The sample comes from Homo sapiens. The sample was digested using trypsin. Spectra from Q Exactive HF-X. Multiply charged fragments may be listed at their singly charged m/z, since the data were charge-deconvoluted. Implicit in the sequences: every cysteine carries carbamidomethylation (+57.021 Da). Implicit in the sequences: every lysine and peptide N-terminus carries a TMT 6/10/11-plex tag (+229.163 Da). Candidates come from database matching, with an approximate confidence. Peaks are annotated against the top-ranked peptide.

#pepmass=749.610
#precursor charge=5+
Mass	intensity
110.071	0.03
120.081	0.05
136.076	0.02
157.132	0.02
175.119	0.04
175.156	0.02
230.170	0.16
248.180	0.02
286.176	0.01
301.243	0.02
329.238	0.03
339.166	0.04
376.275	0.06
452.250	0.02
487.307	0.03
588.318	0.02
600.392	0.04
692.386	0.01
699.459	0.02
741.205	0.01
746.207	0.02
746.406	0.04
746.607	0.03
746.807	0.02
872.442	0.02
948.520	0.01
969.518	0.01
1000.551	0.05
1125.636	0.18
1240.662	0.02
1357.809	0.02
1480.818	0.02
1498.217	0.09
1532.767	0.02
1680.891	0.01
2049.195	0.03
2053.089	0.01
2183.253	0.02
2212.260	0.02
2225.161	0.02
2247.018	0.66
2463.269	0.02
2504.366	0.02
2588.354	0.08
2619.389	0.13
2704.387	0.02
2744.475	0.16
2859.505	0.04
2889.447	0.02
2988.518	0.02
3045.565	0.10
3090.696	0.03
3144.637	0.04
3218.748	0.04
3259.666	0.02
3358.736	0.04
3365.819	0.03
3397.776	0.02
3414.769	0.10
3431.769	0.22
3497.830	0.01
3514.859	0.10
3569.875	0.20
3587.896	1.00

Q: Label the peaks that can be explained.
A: 175.119 = y1; 1125.636 = y7; 1240.662 = y8; 1532.767 = y10; 2053.089 = y12; 2744.475 = y16; 2859.505 = y17; 3045.565 = y19; 3144.637 = y20; 329.238 = b1; 487.307 = b3; 600.392 = b4; 699.459 = b5; 1000.551 = b8; 1357.809 = b9; 2049.195 = b13; 2212.260 = b14; 2504.366 = b16; 2619.389 = b17; 3090.696 = b19; 3218.748 = b20; 3365.819 = b21; 3397.776 = y23-H2O; 301.243 = a1; 746.207 = p-NH3^5; 120.081 = imm(F); 136.076 = imm(Y); 230.170 = cleaved tag; 746.406 = p-NH3^5 isotope; 746.607 = p-NH3^5 2nd isotope; 746.807 = p-NH3^5 3rd isotope

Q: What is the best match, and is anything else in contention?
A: VGTLVGEDKYGNKYYEDNKQFFGR - firm, 99%

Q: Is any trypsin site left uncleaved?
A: 3 missed, following K9, K13 and K19.

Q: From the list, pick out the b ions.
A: b1, b3, b4, b5, b8, b9, b13, b14, b16, b17, b19, b20 and b21.